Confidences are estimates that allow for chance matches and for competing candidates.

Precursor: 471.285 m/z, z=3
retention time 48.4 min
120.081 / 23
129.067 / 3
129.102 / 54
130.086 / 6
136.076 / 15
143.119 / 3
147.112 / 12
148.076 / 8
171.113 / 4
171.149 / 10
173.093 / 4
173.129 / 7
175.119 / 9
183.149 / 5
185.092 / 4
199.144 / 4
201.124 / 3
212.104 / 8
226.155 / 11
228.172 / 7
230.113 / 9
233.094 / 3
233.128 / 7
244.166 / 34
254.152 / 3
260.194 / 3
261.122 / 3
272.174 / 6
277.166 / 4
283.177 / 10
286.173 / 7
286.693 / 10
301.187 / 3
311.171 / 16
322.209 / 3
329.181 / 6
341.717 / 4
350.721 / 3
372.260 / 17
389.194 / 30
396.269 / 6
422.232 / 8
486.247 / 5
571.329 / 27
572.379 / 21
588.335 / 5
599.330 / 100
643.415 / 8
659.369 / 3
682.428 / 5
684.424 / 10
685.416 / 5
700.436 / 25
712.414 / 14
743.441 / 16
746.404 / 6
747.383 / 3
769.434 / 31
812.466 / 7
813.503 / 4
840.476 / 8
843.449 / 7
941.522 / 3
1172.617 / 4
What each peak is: 147.11 = y1 | 244.17 = y2 | 372.26 = y3 | 572.38 = y5 | 286.69 = y5^2 | 643.42 = y6 | 322.21 = y6^2 | 700.44 = y7 | 350.72 = y7^2 | 233.09 = b2 | 389.19 = b3 | 486.25 = b4 | 599.33 = b5 | 712.41 = b6 | 769.43 = b7 | 840.48 = b8 | 941.52 = b9 | 129.10 = y1-H2O | 130.09 = y1-NH3 | 226.16 = y2-H2O | 682.43 = y7-H2O | 341.72 = y7-H2O^2 | 148.08 = a1 | 684.42 = a6 | 129.07 = int GA | 143.12 = int LG-CO | 171.11 = int LG | 173.09 = int AT | 173.13 = int TV-CO | 201.12 = int TV | 212.10 = int GAT-H2O | 228.17 = int VK | 230.11 = int GAT | 329.18 = int GATV | 120.08 = immonium F
Proposed sequence: (+27.99)-FGRPLLGATVKPK (prob. 0.80)
Observed mass: 1410.833 Da

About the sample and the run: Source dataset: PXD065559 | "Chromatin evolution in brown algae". Sample details: organism: Undaria pinnatifida; medium: Provasoli enriched seawater; extract: acid-extracted histones, in-gel trypsin digest; method: Orbitrap Astral, data-dependent acquisition. enzyme=trypsin. The fragmentation method was HCD.